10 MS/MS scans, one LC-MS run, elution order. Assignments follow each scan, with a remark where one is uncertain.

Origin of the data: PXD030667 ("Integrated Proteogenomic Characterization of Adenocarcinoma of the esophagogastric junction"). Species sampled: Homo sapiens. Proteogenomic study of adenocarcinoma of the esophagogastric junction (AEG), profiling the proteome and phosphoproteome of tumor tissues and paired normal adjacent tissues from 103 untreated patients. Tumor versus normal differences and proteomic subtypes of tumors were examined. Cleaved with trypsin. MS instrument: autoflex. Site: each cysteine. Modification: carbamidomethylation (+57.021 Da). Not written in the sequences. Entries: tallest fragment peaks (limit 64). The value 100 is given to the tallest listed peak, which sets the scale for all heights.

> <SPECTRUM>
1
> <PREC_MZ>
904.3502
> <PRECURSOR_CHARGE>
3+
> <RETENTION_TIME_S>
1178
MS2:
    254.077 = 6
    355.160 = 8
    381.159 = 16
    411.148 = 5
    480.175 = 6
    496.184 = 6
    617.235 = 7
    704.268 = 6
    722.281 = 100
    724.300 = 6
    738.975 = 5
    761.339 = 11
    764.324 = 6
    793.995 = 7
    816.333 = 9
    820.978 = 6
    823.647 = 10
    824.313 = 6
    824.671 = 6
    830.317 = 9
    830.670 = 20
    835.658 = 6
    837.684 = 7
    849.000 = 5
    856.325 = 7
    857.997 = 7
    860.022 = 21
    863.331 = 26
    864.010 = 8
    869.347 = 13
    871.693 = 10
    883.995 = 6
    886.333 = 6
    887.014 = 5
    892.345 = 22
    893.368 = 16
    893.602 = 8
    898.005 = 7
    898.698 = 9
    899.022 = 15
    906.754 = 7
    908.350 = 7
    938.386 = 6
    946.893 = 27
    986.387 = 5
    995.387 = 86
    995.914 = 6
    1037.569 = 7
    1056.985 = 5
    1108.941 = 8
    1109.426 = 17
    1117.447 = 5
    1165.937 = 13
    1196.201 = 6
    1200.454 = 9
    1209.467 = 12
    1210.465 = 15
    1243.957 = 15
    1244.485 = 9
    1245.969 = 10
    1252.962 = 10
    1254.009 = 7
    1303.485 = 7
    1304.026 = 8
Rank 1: GTQGHLGPEKEEEES[+79.9663]DGEPEDSSTS (confidence 85%)
Modifications: phosphorylation on S15; Monoisotopic mass: 2710.0403 Da; Share of listed intensity explained: 45%
Interpreted peaks: 381.159 y4 | 496.184 y5 | 617.235 int(PEDSST) | 704.268 y7-18 | 722.281 y7 | 761.339 b14^2 | 871.693 p-98^3 | 893.368 b16-18^2 | 908.350 y9 | 986.387 b18-18^2 | 995.387 b18^2 | 1165.937 b21^2 | 1200.454 b22-18^2 | 1209.467 b22^2 | 1243.957 b23-18^2 | 1244.485 b23-17^2 | 1252.962 b23^2 | 1303.485 b24^2

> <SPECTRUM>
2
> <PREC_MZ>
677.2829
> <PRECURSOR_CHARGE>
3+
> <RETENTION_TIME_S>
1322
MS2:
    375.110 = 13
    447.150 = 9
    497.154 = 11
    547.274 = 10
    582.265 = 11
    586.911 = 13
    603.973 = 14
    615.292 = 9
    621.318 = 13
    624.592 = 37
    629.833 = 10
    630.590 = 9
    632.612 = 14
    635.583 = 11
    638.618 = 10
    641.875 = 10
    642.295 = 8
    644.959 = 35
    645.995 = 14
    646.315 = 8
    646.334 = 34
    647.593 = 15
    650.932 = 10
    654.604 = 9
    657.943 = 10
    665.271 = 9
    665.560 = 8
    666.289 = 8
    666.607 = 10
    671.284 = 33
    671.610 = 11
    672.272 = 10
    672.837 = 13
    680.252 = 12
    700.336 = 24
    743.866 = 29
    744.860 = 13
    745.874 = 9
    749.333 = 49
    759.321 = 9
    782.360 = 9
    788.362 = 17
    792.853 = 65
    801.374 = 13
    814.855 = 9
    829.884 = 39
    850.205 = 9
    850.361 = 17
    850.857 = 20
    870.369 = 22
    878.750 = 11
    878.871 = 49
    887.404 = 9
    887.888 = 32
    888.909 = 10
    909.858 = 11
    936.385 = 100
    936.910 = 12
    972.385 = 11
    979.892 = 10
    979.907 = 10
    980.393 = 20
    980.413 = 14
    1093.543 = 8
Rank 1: ASDGDSGTCS[+79.9663]PLRHSFQK (confidence 65%); alternatively ASDGDSGTCSPLRHS[+79.9663]FQK (confidence 20%)
Positional isomers that this scan does not fully resolve.
Interpreted peaks for the first candidate: 375.110 int(SDGD) | 624.592 y16^3 | 646.334 y5 | 671.284 p-18^3 | 671.610 p-17^3 | 700.336 y12-98^2 | 743.866 y13-98^2 | 749.333 y12^2 | 792.853 y13^2 | 801.374 y14-98^2 | 829.884 y15-98^2 | 850.361 y14^2 | 850.857 y14^2 M+1 | 878.871 y15^2 | 887.404 y16-98^2 | 936.385 y16^2 | 979.907 y17^2 | 980.413 y17^2 M+1

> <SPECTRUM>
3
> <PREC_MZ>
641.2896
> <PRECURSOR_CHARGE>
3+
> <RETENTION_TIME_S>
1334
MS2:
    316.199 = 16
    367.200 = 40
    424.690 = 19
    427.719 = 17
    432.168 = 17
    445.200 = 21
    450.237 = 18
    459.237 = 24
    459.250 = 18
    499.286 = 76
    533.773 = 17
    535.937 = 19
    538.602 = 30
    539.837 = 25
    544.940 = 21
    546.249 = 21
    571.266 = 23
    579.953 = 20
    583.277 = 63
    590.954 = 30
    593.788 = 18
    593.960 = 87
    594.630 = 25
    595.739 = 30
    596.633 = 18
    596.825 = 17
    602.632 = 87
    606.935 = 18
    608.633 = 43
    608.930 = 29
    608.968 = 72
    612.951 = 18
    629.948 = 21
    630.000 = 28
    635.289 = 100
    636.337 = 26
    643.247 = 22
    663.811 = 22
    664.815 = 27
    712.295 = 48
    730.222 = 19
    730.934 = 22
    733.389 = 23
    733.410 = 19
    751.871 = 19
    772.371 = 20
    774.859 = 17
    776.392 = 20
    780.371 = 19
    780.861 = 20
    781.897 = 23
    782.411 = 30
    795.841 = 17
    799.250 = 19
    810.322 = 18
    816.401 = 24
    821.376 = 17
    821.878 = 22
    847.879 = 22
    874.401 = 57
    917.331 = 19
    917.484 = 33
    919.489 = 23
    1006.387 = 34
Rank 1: SSSTS[+79.9663]AEKFPSPHPSPAK (confidence 75%); alternatively SSST[+79.9663]SAEKFPSPHPSPAK (confidence 15%); alternatively SSSTSAEKFPS[+79.9663]PHPSPAK (confidence 5%)
Positional isomers that this scan does not fully resolve.
Interpreted peaks for the first candidate: 367.200 y7^2 | 432.168 b5-98 | 450.237 y9-18^2 | 459.250 y9^2 | 499.286 y5 | 546.249 b11-98^2 | 596.825 y11^2 | 608.633 p-98^3 | 608.968 p-98^3 M+1 | 635.289 p-18^3 | 636.337 y6 | 712.295 b13^2 | 730.222 b7 | 733.389 y7 | 780.371 y14^2 | 781.897 y15-98^2 | 795.841 b15-17^2 | 821.878 y15-18^2 | 874.401 y16^2 | 917.484 y9

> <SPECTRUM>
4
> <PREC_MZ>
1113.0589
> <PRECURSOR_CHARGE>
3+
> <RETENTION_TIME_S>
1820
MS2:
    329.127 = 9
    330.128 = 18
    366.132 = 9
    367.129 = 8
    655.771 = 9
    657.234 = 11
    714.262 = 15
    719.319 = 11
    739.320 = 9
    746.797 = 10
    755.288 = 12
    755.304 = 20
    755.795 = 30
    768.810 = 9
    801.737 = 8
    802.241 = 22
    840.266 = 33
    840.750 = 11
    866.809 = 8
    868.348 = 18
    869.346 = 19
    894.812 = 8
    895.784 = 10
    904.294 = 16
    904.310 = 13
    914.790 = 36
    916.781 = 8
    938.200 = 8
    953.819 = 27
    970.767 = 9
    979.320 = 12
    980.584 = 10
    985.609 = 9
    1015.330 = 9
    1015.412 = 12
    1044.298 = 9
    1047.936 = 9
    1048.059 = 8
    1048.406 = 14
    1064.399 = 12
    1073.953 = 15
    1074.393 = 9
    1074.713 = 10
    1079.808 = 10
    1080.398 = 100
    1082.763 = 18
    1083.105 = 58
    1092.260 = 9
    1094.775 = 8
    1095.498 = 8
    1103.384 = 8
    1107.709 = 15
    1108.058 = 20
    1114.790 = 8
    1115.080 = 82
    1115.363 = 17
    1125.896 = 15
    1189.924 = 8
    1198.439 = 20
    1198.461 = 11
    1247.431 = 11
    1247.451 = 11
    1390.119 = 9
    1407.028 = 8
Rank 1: CPAPGDTQHSEEAEPEPS[+79.9663]QEAES[+79.9663]GS[+79.9663]WER (confidence 50%)
Interpreted peaks: 329.127 b3 | 330.128 int(EEA) | 657.234 y4 | 714.262 y5 | 746.797 b14-17^2 | 755.304 b14^2 | 801.737 y12^2 | 868.348 b16^2 | 914.790 y14^2 | 979.320 y15^2 | 1015.412 b19-98^2 | 1064.399 b19^2 | 1080.398 p-98^3 | 1247.431 y20-17^2

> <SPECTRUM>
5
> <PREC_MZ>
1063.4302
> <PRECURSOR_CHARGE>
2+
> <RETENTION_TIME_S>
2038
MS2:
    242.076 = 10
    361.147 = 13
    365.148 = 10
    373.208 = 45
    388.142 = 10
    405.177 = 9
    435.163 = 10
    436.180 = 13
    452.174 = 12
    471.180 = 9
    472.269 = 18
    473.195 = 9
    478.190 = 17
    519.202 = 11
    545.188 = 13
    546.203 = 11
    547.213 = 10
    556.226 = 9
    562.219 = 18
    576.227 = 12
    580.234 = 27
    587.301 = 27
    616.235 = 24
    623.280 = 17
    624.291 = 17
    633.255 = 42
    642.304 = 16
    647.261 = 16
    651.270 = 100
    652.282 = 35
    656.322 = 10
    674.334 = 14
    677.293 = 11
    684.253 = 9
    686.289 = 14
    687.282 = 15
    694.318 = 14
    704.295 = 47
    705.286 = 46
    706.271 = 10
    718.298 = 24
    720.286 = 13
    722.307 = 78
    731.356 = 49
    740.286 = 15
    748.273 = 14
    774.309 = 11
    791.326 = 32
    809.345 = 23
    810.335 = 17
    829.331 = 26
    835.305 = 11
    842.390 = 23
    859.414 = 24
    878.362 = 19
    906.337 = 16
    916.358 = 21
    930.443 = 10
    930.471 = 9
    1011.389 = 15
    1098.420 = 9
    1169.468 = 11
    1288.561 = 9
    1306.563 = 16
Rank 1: GGSYSQAASSN[+0.9840]SAQGSDVS[+79.9663]LTA (confidence 90%)
Modifications: deamidation on N11 and phosphorylation on S19; Monoisotopic mass: 2124.8485 Da; Share of listed intensity explained: 59%
Interpreted peaks: 365.148 b4 | 373.208 y4-98 | 388.142 int(QGSD) | 452.174 b5 | 471.180 y4 | 472.269 y5-98 | 562.219 b6-18 | 580.234 b6 | 587.301 y6-98 | 623.280 a7 | 633.255 b7-18 | 651.270 b7 | 674.334 y7-98 | 704.295 b8-18 | 705.286 b8-17 | 722.307 b8 | 731.356 y8-98 | 791.326 b9-18 | 809.345 b9 | 829.331 y8 | 859.414 y9-98 | 878.362 b10-18 | 930.443 y10-98 | 1011.389 b11 | 1098.420 b12 | 1169.468 b13 | 1306.563 y14-98

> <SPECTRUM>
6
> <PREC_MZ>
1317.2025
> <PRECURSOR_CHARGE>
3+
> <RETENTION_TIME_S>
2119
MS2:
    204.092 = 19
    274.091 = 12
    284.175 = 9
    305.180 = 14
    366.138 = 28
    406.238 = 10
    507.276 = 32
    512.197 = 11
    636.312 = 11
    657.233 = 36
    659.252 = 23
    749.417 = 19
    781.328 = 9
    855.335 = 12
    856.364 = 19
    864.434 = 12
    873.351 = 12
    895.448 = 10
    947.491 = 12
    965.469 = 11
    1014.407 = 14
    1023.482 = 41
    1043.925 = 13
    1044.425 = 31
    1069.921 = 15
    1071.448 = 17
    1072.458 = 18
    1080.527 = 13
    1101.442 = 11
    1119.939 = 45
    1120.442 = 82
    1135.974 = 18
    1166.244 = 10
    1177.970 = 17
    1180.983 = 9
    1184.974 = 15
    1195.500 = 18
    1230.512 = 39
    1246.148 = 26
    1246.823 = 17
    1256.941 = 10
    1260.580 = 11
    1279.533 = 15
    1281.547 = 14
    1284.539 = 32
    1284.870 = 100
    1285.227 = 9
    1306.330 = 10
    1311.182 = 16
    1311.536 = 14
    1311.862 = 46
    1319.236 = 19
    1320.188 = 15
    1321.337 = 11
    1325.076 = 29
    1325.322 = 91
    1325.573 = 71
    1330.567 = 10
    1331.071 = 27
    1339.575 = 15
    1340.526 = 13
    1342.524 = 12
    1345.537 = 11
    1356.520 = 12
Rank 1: TINNQHSVESQDNDQPDYDSVAS[+79.9663]DEDTDLETTASK via the M+1 peak (confidence 25%); alternatively TINNQHSVESQDN[+0.9840]DQPDY[+79.9663]DSVASDEDTDLETTASK (confidence 10%); alternatively TINNQHSVESQDNDQPDYDS[+79.9663]VASDEDTDLETTASK via the M+1 peak (confidence 10%); alternatively TINNQHSVESQDNDQPDY[+79.9663]DSVASDEDTDLETTASK via the M+1 peak (confidence 5%)
Interpreted peaks for the first candidate: 305.180 y3 | 507.276 y5 | 636.312 y6 | 749.417 y7 | 864.434 y8 | 965.469 y9 | 1023.482 b9 | 1119.939 y20^2 | 1120.442 y20^2 M+1 | 1135.974 b20-17^2 | 1311.182 p-17^3

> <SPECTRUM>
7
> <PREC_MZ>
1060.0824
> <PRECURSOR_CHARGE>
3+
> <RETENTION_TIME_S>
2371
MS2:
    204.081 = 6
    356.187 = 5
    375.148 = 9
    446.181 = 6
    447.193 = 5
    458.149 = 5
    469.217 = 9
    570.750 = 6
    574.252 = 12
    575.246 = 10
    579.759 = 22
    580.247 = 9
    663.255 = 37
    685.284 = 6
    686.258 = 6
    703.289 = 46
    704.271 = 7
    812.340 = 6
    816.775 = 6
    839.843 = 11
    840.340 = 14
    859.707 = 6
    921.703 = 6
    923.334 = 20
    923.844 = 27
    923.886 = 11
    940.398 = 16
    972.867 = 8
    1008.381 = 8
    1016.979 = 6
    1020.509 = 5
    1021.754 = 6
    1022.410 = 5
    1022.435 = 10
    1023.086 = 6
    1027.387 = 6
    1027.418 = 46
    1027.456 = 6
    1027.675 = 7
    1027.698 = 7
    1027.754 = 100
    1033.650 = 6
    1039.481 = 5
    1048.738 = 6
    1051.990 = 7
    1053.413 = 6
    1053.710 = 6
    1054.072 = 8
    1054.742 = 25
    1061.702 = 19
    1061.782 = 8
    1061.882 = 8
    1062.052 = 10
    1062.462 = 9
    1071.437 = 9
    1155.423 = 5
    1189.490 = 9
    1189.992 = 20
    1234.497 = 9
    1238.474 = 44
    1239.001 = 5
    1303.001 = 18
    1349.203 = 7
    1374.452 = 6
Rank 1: TSADAQEPAS[+79.9663]PVVS[+79.9663]PQQS[+79.9663]PPTS[+79.9663]PHTWR (confidence 70%); alternatively TSADAQEPAS[+79.9663]PVVS[+79.9663]PQQS[+79.9663]PPTSPHT[+79.9663]WR (confidence 10%); alternatively TSADAQEPAS[+79.9663]PVVS[+79.9663]PQQS[+79.9663]PPT[+79.9663]SPHTWR (confidence 5%)
Positional isomers that this scan does not fully resolve.
Interpreted peaks for the first candidate: 375.148 b4 | 446.181 b5 | 570.750 y9-18^2 | 574.252 b6 | 579.759 y9^2 | 663.255 y10^2 | 685.284 b7-18 | 686.258 b7-17 | 703.289 b7 | 839.843 y13^2 | 840.340 y13^2 M+1 | 923.334 y14^2 | 923.844 y14^2 M+1 | 923.886 y15-98^2 | 940.398 b10-98 | 972.867 y15^2 | 1022.410 y16^2 | 1027.418 p-98^3 | 1054.072 p-18^3 | 1189.490 y20-98^2 | 1189.992 y20-98^2 M+1 | 1234.497 b12 | 1238.474 y20^2 | 1303.001 y21^2

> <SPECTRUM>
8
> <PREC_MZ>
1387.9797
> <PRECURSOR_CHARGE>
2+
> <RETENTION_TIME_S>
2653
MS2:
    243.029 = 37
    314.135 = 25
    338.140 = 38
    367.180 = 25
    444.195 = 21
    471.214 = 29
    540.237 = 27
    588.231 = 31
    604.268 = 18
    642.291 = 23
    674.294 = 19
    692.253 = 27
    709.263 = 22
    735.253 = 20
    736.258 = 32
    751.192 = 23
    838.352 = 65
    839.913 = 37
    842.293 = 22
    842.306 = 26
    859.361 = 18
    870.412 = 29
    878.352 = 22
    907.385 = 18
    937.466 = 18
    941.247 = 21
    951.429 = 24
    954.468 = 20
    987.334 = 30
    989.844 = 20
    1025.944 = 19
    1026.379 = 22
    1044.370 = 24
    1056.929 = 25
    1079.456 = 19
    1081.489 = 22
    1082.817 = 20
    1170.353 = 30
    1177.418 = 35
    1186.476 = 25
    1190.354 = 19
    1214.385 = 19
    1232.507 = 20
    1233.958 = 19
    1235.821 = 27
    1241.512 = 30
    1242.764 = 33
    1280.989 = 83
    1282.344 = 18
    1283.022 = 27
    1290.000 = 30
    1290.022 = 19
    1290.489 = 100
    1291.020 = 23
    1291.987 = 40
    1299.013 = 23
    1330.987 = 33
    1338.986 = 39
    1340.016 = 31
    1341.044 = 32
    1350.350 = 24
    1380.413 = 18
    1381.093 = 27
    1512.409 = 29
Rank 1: IHDLEDDLEMS[+79.9663]S[+79.9663]DASDAS[+79.9663]GEEGGR (confidence 15%); alternatively IHDLEDDLEMSS[+79.9663]DAS[+79.9663]DAS[+79.9663]GEEGGR (confidence 10%)
Positional isomers that this scan does not fully resolve.
Interpreted peaks for the first candidate: 604.268 y6 | 838.352 b7 | 842.306 y8 | 859.361 y9-98 | 951.429 b8 | 1044.370 y10 | 1170.353 b20-18^2 | 1338.986 p-98^2 | 1380.413 y13-17

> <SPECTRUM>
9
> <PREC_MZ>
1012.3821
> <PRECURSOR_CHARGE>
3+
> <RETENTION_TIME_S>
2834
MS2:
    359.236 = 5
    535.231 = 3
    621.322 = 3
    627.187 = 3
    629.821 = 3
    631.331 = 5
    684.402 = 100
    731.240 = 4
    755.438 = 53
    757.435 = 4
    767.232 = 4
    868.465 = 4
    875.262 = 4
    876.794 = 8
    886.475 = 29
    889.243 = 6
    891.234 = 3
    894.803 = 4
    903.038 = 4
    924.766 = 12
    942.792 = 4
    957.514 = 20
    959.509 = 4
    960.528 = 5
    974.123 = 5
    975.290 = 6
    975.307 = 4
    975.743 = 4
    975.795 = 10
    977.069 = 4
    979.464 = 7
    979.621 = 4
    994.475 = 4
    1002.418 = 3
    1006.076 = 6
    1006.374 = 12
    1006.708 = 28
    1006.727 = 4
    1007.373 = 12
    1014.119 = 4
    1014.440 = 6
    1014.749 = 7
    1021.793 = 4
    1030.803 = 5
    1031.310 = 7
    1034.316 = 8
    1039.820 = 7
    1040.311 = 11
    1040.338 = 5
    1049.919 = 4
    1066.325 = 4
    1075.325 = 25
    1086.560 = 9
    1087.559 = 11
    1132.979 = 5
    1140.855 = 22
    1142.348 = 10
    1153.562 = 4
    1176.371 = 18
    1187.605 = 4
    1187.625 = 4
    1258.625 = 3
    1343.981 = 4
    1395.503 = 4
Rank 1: HSMM[+15.9949]GDDEDACS[+79.9663]DTEATEAMAPDILAR (confidence 40%); alternatively HSM[+15.9949]MGDDEDACS[+79.9663]DTEATEAMAPDILAR (confidence 35%); alternatively HSM[+15.9949]MGDDEDACSDT[+79.9663]EATEAMAPDILAR (confidence 15%)
Positional isomers that this scan does not fully resolve.
Interpreted peaks for the first candidate: 359.236 y3 | 621.322 y12-17^2 | 629.821 y12^2 | 684.402 y6 | 755.438 y7 | 868.465 y8-18 | 886.475 y8 | 889.243 b15^2 | 924.766 b16^2 | 957.514 y9 | 975.290 b17^2 | 975.795 b17^2 M+1 | 1006.374 p-18^3 | 1006.708 p-17^3 | 1030.803 b18-18^2 | 1031.310 b18-18^2 M+1 | 1034.316 b9 | 1039.820 b18^2 | 1049.919 y19-18^2 | 1066.325 b19-18^2 | 1075.325 b19^2 | 1086.560 y10 | 1087.559 y10 M+1 | 1140.855 b20^2 | 1176.371 b21^2 | 1187.605 y11 | 1258.625 y12 | 1395.503 b25^2

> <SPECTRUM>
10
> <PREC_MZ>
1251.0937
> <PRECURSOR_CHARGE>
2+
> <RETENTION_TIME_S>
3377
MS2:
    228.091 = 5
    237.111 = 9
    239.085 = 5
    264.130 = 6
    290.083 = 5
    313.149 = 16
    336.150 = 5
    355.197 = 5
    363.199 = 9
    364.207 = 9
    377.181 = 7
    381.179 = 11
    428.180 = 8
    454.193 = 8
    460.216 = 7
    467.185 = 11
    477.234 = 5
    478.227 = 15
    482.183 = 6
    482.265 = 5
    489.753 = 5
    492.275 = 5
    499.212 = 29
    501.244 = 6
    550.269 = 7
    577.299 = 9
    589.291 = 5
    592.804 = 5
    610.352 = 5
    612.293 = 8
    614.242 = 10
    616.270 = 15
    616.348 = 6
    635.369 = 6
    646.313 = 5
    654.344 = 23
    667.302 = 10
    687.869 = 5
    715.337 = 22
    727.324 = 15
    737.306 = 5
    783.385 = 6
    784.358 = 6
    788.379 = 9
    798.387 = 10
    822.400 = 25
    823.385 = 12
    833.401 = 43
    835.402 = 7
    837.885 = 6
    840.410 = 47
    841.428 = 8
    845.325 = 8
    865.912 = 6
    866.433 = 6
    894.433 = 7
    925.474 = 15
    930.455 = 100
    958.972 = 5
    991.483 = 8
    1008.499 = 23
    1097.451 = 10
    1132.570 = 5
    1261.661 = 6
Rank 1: ILDPNTGEPAPVLSS[+79.9663]PPPADVSTF (confidence 80%); alternatively ILDPNTGEPAPVLS[+79.9663]SPPPADVSTF (confidence 10%)
Positional isomers that this scan does not fully resolve.
Interpreted peaks for the first candidate: 313.149 int(PNT) | 336.150 y3-18 | 363.199 int(PPPA) | 381.179 int(PPAD) | 428.180 int(DPNT) | 478.227 int(PPPAD) | 499.212 int(PNTGE) | 577.299 int(PPPADV) | 654.344 b6 | 822.400 b8-18 | 823.385 b8-17 | 833.401 y8 | 840.410 b8 | 930.455 y9 | 1008.499 b10 | 1097.451 y10